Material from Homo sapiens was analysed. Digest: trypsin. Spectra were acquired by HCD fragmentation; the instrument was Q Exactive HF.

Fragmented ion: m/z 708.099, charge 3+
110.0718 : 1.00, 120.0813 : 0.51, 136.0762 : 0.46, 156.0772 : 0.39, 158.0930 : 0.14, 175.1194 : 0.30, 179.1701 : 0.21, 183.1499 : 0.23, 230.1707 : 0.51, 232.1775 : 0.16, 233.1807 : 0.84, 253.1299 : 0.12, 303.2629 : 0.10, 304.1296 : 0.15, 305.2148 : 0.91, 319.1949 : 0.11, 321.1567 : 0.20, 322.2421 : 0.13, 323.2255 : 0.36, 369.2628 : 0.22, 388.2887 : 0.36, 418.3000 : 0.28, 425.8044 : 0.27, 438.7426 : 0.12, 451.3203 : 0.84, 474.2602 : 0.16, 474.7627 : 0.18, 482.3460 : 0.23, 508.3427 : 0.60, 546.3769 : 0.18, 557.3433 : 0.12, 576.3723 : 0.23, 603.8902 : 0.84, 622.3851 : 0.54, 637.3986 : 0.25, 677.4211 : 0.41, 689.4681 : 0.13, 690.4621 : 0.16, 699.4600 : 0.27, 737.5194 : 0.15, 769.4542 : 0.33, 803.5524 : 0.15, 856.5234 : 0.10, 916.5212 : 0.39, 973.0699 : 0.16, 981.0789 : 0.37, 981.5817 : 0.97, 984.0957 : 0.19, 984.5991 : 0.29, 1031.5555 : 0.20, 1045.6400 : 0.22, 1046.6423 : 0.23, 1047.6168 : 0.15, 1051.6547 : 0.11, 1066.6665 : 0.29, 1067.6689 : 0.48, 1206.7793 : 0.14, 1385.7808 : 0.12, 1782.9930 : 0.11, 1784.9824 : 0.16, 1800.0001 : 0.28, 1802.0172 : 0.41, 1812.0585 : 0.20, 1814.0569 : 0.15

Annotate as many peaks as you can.
m/z 451.3203: y1 +K[TMTpro]
m/z 508.3427: y2 +G
m/z 622.3851: y3 +N
m/z 769.4542: y4 +F
m/z 916.5212: y5 +F
m/z 1031.5555: y6 +D
m/z 1385.7808: y9 +LLQ
m/z 737.5194: b1 +[TMTpro]-K[TMTpro]
m/z 369.2628: b1^2+
m/z 425.8044: b2^2+ +L
m/z 482.3460: b3^2+ +L
m/z 546.3769: b4^2+ +Q
m/z 1206.7793: b5 +D
m/z 603.8902: b5^2+
m/z 677.4211: b6^2+ +F
m/z 120.0813: imm. F
m/z 305.2148: intact tag

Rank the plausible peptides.
[TMTpro]-K[TMTpro]LLQDFFNGK[TMTpro] 99%

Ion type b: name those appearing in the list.
b1, b2, b3, b4, b5 and b6.